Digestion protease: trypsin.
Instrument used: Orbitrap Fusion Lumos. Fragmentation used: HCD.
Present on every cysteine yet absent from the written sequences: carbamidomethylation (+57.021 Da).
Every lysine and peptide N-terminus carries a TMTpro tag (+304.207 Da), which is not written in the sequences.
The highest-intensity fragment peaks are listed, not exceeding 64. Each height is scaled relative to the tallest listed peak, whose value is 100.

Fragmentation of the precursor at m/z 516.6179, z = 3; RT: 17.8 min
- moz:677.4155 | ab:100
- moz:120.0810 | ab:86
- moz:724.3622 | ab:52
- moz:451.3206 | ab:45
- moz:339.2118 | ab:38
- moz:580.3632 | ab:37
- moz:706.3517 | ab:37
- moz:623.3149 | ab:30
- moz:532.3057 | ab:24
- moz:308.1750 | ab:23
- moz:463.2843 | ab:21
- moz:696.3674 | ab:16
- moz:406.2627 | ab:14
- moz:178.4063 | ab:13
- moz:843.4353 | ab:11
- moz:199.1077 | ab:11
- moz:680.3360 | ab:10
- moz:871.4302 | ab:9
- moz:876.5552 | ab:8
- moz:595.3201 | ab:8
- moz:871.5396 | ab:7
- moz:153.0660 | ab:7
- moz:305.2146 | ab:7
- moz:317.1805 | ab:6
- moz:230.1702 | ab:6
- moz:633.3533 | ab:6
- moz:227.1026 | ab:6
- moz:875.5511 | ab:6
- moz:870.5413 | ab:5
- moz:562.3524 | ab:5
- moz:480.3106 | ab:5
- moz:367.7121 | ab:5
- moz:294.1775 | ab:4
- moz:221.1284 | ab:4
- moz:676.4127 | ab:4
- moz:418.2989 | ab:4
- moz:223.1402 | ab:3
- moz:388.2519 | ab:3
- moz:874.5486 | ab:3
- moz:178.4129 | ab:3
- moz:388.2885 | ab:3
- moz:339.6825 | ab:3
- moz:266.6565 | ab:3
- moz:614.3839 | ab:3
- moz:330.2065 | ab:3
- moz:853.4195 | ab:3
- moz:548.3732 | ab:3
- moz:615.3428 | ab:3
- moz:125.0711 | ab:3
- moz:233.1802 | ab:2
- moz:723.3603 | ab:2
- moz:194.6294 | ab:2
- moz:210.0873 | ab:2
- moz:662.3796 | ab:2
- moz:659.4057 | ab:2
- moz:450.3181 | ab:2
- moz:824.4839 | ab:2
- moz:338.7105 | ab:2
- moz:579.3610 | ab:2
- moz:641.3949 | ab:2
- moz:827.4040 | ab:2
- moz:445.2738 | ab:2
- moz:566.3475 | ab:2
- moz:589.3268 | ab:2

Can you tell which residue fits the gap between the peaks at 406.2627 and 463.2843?
A difference of 57.0216 is observed; it matches glycine (G), residue mass 57.0215.

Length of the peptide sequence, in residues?
Residue count: 8.

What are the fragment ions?
* 451.3206 = y1 +K
* 580.3632 = y2 +E
* 677.4155 = y3 +P
* 339.2118 = y3++
* 824.4839 = y4 +F
* 406.2627 = b1 +T
* 463.2843 = b2 +G
* 623.3149 = b3 +C
* 724.3622 = b4 +T
* 871.4302 = b5 +F
* 562.3524 = y2-H2O
* 659.4057 = y3-H2O
* 330.2065 = y3-H2O++
* 445.2738 = b2-H2O
* 706.3517 = b4-H2O
* 853.4195 = b5-H2O
* 595.3201 = a3
* 696.3674 = a4
* 843.4353 = a5
* 199.1077 = internal PE-CO
* 227.1026 = internal PE
* 120.0810 = Imm-F
* 305.2146 = intact tag

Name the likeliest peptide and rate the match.
TGCTFPEK - very high

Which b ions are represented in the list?
b1, b2, b3, b4 and b5.

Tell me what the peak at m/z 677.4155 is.
Peak at m/z 677.4155, assigned y3: the last 3 residues (PEK), charge 1+.

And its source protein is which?
Adenosine kinase (ADK, P55263), residues 351 to 358.